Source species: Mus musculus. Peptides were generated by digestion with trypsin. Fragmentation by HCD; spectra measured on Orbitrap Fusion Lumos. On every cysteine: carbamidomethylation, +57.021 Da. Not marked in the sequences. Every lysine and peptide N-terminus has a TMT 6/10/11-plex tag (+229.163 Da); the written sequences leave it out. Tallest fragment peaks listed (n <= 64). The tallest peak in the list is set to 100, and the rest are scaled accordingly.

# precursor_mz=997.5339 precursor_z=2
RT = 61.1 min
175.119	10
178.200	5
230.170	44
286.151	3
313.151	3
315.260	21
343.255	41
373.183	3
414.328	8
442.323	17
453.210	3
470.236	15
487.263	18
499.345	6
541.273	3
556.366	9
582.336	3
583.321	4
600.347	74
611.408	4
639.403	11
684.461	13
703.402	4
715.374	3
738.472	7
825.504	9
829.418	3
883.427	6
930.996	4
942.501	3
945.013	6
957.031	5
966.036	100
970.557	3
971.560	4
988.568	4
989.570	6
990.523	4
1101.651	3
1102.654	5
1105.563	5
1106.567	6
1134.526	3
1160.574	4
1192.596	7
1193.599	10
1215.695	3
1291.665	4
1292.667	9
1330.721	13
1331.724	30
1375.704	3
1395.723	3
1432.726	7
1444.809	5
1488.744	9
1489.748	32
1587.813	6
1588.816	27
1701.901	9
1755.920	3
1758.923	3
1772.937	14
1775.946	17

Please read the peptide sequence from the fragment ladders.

The precursor appears at m/z 997.5339 with charge 2+; its neutral mass is 1993.053 Da.

y series from the C-terminal end, starting value H2O + H+ (19.018):
y1 175.119: +156.101 = R
y ion 487.263: +312.144 = a gap (residues unknown)
y ion 600.347: +113.084 = L/I
y ion 715.374: +115.027 = D
y ion 829.418: +114.044 = N
y ion 942.501: +113.083 = L/I
y ion 1105.563: +163.062 = Y
y ion 1192.596: +87.033 = S
y ion 1291.665: +99.069 = V
From the last y ion up to MH+: 702.40 = a gap (residues unknown)

From the N-terminus, the b series, with one proton (1.007) as its origin:
b1 343.255: +342.248 = L/I with the terminal +229.16
b2 442.323: +99.068 = V
b3 499.345: +57.022 = G
b4 556.366: +57.021 = G
b5 703.402: +147.036 = M(+15.99)

What the steps support is LVGGM[Oxidation]VSYLNDL[gap 312.144]R; they leave the rest open. Mass does not tell L from I, so L stands for either.

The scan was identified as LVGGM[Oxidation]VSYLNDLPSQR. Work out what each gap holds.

- PSQ: calculated 312.143, observed 312.144
Total: 1993.051 Da calculated, 1993.053 Da from the precursor.

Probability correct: 0.99
Ion assignments: 175.119: y1, 230.170: intact tag, 286.151: y2-NH3, 313.151: int(PSQ), 315.260: a1, 343.255: b1, 373.183: y3-NH3, 414.328: a2, 442.323: b2, 470.236: y4-NH3, 487.263: y4, 499.345: b3, 556.366: b4, 582.336: y5-H2O, 583.321: y5-NH3, 600.347: y5, 639.403: b5-CH4SO, 703.402: b5, 715.374: y6, 738.472: b6-CH4SO, 825.504: b7-CH4SO, 829.418: y7, 942.501: y8, 988.568: b8-CH4SO, 1101.651: b9-CH4SO, 1105.563: y9, 1106.567: y9 13C, 1192.596: y10, 1215.695: b10-CH4SO, 1291.665: y11, 1330.721: b11-CH4SO, 1488.744: y14-CH4SO, 1587.813: y15-CH4SO